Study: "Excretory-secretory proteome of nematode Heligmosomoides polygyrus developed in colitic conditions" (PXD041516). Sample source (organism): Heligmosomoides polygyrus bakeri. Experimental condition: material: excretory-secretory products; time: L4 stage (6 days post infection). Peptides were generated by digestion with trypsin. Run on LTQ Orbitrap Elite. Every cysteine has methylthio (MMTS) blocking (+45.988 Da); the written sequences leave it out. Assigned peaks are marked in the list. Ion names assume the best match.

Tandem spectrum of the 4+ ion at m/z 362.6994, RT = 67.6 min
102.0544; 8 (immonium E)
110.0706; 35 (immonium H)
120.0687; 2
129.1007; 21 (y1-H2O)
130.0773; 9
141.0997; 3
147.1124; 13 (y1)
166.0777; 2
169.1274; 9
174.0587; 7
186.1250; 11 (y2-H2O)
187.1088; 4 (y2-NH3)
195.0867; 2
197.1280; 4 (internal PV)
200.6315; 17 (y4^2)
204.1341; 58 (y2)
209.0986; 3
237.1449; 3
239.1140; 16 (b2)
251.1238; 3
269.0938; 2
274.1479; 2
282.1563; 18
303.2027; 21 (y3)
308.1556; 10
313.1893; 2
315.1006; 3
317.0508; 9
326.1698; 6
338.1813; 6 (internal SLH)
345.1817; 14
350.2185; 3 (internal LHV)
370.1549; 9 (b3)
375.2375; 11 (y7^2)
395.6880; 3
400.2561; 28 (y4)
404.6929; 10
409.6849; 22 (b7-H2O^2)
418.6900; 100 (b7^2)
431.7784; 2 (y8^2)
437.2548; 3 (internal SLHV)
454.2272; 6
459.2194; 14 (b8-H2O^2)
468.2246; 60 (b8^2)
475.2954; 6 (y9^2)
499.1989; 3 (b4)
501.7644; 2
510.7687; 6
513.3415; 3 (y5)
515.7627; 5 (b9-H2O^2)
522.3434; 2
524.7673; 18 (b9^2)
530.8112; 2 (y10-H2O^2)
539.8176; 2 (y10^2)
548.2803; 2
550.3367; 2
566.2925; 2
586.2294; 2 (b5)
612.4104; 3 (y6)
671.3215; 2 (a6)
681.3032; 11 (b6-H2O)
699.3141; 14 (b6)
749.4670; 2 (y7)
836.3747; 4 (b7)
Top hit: HTMESLHVIPVGK
Confidence: 99%
PTMs: none
Formula: C64H106N18O18S
Theoretical neutral mass: 1446.7653 Da
Error: +2.2 ppm
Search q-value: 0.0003
Observed mass: 1446.768 Da